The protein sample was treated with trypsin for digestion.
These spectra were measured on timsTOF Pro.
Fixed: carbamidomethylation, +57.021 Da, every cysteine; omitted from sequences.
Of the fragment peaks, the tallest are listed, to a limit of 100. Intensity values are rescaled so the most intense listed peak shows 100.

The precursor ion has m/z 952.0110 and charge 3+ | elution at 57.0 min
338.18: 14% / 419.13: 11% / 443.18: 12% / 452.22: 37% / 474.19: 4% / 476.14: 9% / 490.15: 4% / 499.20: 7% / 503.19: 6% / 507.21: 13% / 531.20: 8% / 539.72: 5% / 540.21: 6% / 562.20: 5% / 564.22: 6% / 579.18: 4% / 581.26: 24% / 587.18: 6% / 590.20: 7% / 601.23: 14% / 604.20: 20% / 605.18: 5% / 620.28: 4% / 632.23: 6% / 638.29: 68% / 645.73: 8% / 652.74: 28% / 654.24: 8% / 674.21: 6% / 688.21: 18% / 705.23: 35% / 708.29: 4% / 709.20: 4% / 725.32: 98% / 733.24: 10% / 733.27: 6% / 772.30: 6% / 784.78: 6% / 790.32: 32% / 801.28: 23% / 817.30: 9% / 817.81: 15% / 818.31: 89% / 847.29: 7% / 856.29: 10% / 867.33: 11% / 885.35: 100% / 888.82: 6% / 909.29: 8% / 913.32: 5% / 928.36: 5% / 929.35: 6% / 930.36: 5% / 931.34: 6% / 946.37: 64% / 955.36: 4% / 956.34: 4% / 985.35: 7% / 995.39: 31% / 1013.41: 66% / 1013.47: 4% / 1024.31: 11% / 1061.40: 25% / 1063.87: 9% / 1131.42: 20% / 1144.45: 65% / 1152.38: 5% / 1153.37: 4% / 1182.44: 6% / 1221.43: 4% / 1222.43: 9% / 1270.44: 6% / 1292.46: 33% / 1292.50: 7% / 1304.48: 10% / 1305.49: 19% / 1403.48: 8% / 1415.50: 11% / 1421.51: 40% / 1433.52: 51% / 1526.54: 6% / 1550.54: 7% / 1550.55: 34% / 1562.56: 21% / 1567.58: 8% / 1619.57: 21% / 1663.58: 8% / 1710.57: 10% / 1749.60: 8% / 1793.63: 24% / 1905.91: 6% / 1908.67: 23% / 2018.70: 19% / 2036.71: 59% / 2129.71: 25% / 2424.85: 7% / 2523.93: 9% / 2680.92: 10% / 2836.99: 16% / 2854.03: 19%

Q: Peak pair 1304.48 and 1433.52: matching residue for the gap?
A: For a gap of 129.04, the match is glutamate (E), with residue mass 129.04.

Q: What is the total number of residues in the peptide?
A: Peptide length = 22 residues.

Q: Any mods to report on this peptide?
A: No, none.

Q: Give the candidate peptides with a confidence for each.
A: WENCDIQDCAEECMQCSGENYR (prob. 99%)

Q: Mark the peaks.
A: 338.18 y2, 452.22 y3, 581.26 y4, 638.29 y5, 725.32 y6, 885.35 y7, 443.18 y7²⁺, 1013.41 y8, 507.21 y8²⁺, 1144.45 y9, 1304.48 y10, 652.74 y10²⁺, 1433.52 y11, 1562.56 y12, 817.30 y13²⁺, 1793.63 y14, 1908.67 y15, 2036.71 y16, 2424.85 y19, 590.20 b4, 705.23 b5, 818.31 b6, 946.37 b7, 1061.40 b8, 1221.43 b9, 1292.46 b10, 1421.51 b11, 1550.55 b12, 1710.57 b13, 2129.71 b16, 620.28 y5-H2O, 708.29 y6-NH3, 867.33 y7-H2O, 995.39 y8-H2O, 564.22 y9-NH3²⁺, 1415.50 y11-H2O, 2018.70 y16-H2O, 688.21 b5-NH3, 801.28 b6-NH3, 928.36 b7-H2O, 929.35 b7-NH3, 1403.48 b11-H2O, 790.32 a6, 2854.03 prec, 476.14 internal DCAE, 503.19 internal NCDI, 817.81 y13²⁺ isotope

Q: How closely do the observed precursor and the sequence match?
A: We calculate m/z 952.0137, so the error is -2.9 ppm.

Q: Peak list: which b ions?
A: b4, b5, b6, b7, b8, b9, b10, b11, b12, b13 and b16.

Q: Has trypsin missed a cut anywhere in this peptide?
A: None present.

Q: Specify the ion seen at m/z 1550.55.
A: Ion b12 is the peak at m/z 1550.55: the first 12 residues (WENCDIQDCAEE), charge 1+.